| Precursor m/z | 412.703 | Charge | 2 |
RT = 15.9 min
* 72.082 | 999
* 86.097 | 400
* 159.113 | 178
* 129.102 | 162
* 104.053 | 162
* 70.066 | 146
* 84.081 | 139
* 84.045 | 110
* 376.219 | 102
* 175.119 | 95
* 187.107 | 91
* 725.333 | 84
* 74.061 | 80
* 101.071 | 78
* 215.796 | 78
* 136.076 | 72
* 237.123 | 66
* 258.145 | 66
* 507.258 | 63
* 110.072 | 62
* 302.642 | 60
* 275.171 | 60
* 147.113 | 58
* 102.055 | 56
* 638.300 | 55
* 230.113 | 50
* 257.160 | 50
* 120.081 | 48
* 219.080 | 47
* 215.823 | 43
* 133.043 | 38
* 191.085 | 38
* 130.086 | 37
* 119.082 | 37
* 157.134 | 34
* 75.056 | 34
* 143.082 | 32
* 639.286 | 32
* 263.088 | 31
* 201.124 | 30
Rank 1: VSMMTQK, almost certain
PTMs: none
Molecular formula: C33H61N9O11S2
Theoretical neutral mass: 823.3932 Da
Intensity explained: 67%
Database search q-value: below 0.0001
Precursor neutral mass: 823.391 Da
Order not shown by the fragments: none
Assignments: y1 (147.113), y2 (275.171), y3 (376.219), y4 (507.258), y5 (638.300), y6 (725.333), b2 (187.107), y1-18 (129.102), y1-17 (130.086), y2-18 (257.160), y2-17 (258.145), a2 (159.113), int. SM-28 (191.085), int. SM (219.080), int. TQ (230.113), int. MM (263.088), imm(V) (72.082), imm(T) (74.061), imm(Q-17) (84.045), imm(K-17) (84.081), imm(Q) (101.071), imm(M) (104.053)

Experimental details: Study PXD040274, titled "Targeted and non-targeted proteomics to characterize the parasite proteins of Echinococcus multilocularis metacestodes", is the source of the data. The sample analysed here came from Echinococcus multilocularis. Experimental condition: material: metacestode vesicle tissue; method: nanoLC C18, Q Exactive, data-dependent label-free. Proteins were proteolysed with trypsin. Fragmentation by HCD.